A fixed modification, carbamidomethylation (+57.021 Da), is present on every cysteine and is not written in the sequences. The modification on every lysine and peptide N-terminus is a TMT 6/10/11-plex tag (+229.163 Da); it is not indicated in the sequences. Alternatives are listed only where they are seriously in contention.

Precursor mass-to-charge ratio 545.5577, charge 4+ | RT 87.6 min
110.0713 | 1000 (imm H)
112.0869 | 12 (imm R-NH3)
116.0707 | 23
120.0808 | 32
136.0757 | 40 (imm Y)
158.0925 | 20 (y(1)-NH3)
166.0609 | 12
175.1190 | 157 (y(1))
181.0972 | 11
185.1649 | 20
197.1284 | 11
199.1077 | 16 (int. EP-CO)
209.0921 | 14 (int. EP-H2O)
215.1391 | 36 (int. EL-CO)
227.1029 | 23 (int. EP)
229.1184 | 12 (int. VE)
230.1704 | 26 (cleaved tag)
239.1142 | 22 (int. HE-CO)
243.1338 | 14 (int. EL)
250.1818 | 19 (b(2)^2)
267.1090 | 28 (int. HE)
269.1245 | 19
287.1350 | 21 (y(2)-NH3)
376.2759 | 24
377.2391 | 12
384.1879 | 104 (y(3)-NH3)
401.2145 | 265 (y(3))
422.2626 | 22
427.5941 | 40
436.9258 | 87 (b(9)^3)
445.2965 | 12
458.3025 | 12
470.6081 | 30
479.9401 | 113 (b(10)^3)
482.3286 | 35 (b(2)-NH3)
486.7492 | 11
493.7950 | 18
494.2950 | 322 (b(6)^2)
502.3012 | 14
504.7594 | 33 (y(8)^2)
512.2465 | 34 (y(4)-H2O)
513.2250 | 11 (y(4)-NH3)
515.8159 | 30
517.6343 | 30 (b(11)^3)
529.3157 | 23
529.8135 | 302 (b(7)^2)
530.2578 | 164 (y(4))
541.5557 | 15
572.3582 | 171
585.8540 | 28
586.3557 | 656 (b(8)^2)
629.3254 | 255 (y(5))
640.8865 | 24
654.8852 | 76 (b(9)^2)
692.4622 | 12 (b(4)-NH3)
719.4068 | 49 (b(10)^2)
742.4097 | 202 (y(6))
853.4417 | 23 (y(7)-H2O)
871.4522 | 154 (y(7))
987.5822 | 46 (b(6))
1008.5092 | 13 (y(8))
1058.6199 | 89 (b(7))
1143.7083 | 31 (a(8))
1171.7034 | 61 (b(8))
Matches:
1) LRPLYDALHELVEPER: almost certain
Monoisotopic mass: 2178.2000 Da | Precursor mass error: +0.8 ppm | Source protein: PhoH-like protein (Synpcc7942_1775, Q31MB4) | Protein's organism: Synechococcus elongatus | Termini: one end was not made by the enzyme | Residues the ladder does not order: L1-R2, P3-D6, P14-E15

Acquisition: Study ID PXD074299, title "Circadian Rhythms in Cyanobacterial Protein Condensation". Organism of origin: Synechococcus elongatus PCC 7942 = FACHB-805. The peptides result from digestion with trypsin. Instrument: Orbitrap Fusion Lumos (fragmentation by HCD).